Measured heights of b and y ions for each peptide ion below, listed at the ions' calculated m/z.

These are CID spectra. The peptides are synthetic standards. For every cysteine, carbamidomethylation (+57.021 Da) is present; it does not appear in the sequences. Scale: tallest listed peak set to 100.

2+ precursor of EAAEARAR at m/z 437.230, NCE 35
[175.119]=40 [y1]
[201.087]=21 [b2]
[237.151]=56 [y4++]
[246.156]=12 [y2]
[272.124]=7 [b3]
[301.672]=7 [y5++]
[337.191]=14 [y6++]
[372.709]=100 [y7++]
[401.167]=16 [b4]
[402.257]=12 [y3]
[473.294]=16 [y4]
[602.337]=5 [y5]
[628.305]=7 [b6]
[673.374]=5 [y6]
[699.342]=12 [b7]

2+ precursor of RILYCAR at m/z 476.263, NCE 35
[175.119]=34 [y1]
[246.156]=8 [y2]
[270.192]=9 [b2]
[353.689]=3 [b5++]
[383.277]=27 [b3]
[389.207]=16 [b6++]
[398.213]=4 [y6++]
[406.187]=7 [y3]
[546.340]=44 [b4]
[569.250]=22 [y4]
[682.334]=79 [y5]
[706.370]=44 [b5]
[777.408]=61 [b6]
[795.418]=100 [y6]

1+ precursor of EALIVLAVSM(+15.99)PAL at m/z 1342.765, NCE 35
[526.324]=3 [b5]
[633.328]=4 [y6]
[639.408]=5 [b6]
[704.365]=7 [y7]
[710.445]=36 [b7]
[809.513]=93 [b8]
[817.449]=8 [y8]
[896.545]=17 [b9]
[916.517]=4 [y9]
[1043.581]=100 [b10]
[1140.633]=4 [b11]
[1211.670]=9 [b12]

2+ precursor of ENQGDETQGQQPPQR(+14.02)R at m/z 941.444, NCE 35
[490.773]=2 [y8++]
[554.802]=2 [y9++]
[605.326]=14 [y10++]
[667.400]=6 [y5]
[669.847]=100 [y11++]
[727.361]=3 [y12++]
[755.871]=6 [y13++]
[795.458]=2 [y6]
[819.901]=3 [y14++]
[876.922]=36 [y15++]
[902.349]=1 [b8]
[923.517]=27 [y7]
[980.538]=2 [y8]
[1087.429]=1 [b10]
[1215.487]=3 [b11]
[1707.768]=3 [b15]

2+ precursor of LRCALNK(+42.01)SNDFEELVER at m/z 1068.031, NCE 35
[403.230]=2 [y3]
[516.314]=17 [y4]
[614.344]=4 [b5]
[645.357]=15 [y5]
[728.387]=9 [b6]
[745.856]=2 [b12++]
[774.399]=6 [y6]
[810.378]=5 [b13++]
[866.920]=1 [b14++]
[898.493]=7 [b7]
[916.454]=4 [b15++]
[921.468]=100 [y7]
[985.525]=2 [b8]
[1011.489]=10 [y16++]
[1036.495]=17 [y8]
[1099.568]=9 [b9]
[1150.537]=8 [y9]
[1214.595]=89 [b10]
[1237.570]=18 [y10]
[1361.663]=6 [b11]
[1407.675]=13 [y11]
[1490.706]=15 [b12]
[1521.718]=19 [y12]
[1619.748]=22 [b13]
[1634.802]=2 [y13]
[1705.839]=1 [y14]
[1732.832]=9 [b14]
[1831.901]=2 [b15]
[1865.870]=6 [y15]
[1960.943]=13 [b16]